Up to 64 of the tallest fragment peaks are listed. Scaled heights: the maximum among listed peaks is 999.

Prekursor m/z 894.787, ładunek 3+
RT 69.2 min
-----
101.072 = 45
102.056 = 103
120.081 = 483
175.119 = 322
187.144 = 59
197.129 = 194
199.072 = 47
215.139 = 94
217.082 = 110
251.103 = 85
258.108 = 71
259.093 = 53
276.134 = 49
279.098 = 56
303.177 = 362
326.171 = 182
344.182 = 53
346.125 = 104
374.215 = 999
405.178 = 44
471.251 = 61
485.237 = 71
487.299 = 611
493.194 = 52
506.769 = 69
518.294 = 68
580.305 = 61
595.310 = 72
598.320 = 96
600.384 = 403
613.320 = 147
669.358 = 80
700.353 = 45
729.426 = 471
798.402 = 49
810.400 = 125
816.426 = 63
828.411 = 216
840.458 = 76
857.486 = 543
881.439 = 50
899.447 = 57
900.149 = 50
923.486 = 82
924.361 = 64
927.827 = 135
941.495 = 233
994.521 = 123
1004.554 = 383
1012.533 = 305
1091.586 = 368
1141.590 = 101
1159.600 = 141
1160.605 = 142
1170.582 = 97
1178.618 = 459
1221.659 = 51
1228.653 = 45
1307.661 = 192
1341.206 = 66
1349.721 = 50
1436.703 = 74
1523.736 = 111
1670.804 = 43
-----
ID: ITEPTASQLAFSEESSFQELLAQR (confidence 99%)
Calculated mass: 2681.3184 Da
Intensity explained: 88%
From protein: Zinc finger protein 599 (ZNF599, Q96NL3)
Position in protein: 88-111
Species: Homo sapiens
Precursor neutral mass: 2681.339 Da
Order not shown by the fragments: I1-T2, P4-A6
Interpreted peaks:
y3 374.22
y4 487.30
y7 857.49
immonium F 120.08
y6 729.43
y10 1178.62
y5 600.38
y8 1004.55
y9 1091.59
y2 303.18
y1 175.12
b10 1012.53
b9 941.50
b8 828.41
b2-18 197.13
y11 1307.66
b3-18 326.17
b6 613.32
y10-18 1160.61
b11 1159.60
b8-18 810.40
b10-18 994.52
y13 1523.74
int SE 217.08
int SEE 346.13
immonium E 102.06
b11-18 1141.59
int PTASQL 598.32
b2 215.14
b9-18 923.49
y7-17 840.46
y12 1436.70
b6-18 595.31
int QE 258.11
int PTASQ 485.24
a2 187.14
b3 344.18
int EE 259.09
int FSEE 493.19
int FQ 276.13
int SE-18 199.07
b7 700.35
immonium Q 101.07
int FQE 405.18
y14 1670.80

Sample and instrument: Sampled organism(s): Homo sapiens. Sample details: strain: U2OS; material: cells; method: Q Exactive HF; fraction: F4. Cleaved with trypsin. MS/MS fragmentation: HCD.